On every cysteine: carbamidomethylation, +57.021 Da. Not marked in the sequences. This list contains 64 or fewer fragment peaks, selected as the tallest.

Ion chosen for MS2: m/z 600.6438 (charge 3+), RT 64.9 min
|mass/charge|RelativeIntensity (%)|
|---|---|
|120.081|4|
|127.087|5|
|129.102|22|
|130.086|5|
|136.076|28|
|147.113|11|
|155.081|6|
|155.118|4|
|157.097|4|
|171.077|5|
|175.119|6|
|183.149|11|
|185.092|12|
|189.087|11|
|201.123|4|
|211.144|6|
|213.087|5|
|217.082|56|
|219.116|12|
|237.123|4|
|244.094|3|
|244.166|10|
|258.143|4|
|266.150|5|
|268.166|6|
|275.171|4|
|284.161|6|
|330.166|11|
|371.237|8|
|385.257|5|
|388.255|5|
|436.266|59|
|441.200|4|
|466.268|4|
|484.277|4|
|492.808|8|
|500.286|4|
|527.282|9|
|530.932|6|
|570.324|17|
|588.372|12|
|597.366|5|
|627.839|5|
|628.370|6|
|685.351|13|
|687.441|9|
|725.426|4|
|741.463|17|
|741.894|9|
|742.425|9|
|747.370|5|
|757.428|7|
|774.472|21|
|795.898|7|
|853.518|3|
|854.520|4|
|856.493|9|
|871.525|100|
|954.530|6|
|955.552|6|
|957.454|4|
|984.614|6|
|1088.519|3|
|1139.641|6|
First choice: YGPLDDPSVVEKDLPR
ID confidence: 99%
Chemical formula: C80H126N20O27; Theoretical neutral mass: 1798.9101 Da; Error: -0.3 ppm; Cleavages seen: 12 of 15; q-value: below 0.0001; Source protein: Glutathione peroxidase (A0A8J9RWX6); Species: Dicentrarchus labrax; Precursor neutral mass: 1798.910 Da
Peak labels: imm. Y at 136.076, y1 at 175.119, y3 at 385.257, y4 at 500.286, y14 3+ at 527.282, y10 2+ at 570.324, y11 2+ at 627.839, y5 at 628.370, y12 2+ at 685.351, y13 2+ at 741.894, y6 at 757.428, y7 at 856.493, y8 at 955.552, y10 at 1139.641
Apparently also in the isolation window: TDLPSVSLLQK, 2+, precursor 600.85. Ions: y1 at 147.113, b2 at 217.082, y2 at 275.171, b3 at 330.166, y3 at 388.255, y5 at 588.372, y6 at 687.441, y7 at 774.472, y8 at 871.525, y9 at 984.614

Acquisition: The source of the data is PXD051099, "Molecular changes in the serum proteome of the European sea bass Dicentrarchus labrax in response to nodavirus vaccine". The sample was prepared from Dicentrarchus labrax. Experimental condition: material: blood serum. Proteins were proteolysed with trypsin. What were the spectra measured on? Orbitrap Exploris 480.